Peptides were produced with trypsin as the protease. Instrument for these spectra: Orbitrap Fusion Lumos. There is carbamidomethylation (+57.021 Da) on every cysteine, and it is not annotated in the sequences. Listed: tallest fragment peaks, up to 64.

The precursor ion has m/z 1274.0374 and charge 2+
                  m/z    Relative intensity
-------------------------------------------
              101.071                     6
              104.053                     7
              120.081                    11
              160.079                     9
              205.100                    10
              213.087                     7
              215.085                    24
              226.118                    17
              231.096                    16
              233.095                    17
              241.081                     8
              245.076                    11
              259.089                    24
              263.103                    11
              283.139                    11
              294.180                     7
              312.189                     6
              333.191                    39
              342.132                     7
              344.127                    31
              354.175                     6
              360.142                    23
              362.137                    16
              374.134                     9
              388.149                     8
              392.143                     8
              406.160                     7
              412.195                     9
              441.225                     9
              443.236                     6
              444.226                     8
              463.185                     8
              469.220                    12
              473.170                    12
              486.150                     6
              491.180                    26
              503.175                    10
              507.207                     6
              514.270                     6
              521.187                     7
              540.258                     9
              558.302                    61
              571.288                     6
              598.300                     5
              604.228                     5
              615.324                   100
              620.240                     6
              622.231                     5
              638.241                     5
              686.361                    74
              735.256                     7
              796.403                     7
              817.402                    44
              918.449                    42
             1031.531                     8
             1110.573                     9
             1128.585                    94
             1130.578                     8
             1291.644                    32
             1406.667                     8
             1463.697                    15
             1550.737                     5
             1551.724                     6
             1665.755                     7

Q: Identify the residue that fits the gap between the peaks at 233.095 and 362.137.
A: The difference is 129.042, which corresponds to glutamate (E), residue mass 129.043.

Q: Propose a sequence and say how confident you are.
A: MTEEFDEDSGDYPLTMAGPQWK - 99%

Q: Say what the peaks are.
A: {"immonium Q": 101.071, "immonium M": 104.053, "immonium F": 120.081, "a2": 205.100, "int TE-18": 213.087, "b2-18": 215.085, "int PQ": 226.118, "int TE": 231.096, "b2": 233.095, "int DE": 245.076, "int FD": 263.103, "int GPQ": 283.139, "int PLT-18": 294.180, "int PLT": 312.189, "y2": 333.191, "b3-18": 344.127, "int AGPQ": 354.175, "int TEE": 360.142, "b3": 362.137, "int EFD-18": 374.134, "int EEF-18": 388.149, "int EFD": 392.143, "int EEF": 406.160, "int PQW": 412.195, "y3-18": 443.236, "y3-17": 444.226, "a4": 463.185, "int GPQW": 469.220, "b4-18": 473.170, "b4": 491.180, "int TEEF": 507.207, "int PLTMA": 514.270, "int EEFD": 521.187, "y4": 558.302, "int PLTMAG": 571.288, "y5-17": 598.300, "y5": 615.324, "b5-18": 620.240, "y6": 686.361, "y7": 817.402, "y8": 918.449, "y9": 1031.531, "y10-18": 1110.573, "y10": 1128.585, "y11": 1291.644, "y12": 1406.667, "y13": 1463.697, "y14": 1550.737, "y15": 1665.755}

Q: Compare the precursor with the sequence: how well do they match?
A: m/z calculated: 1274.0382. Resulting error: -0.6 ppm.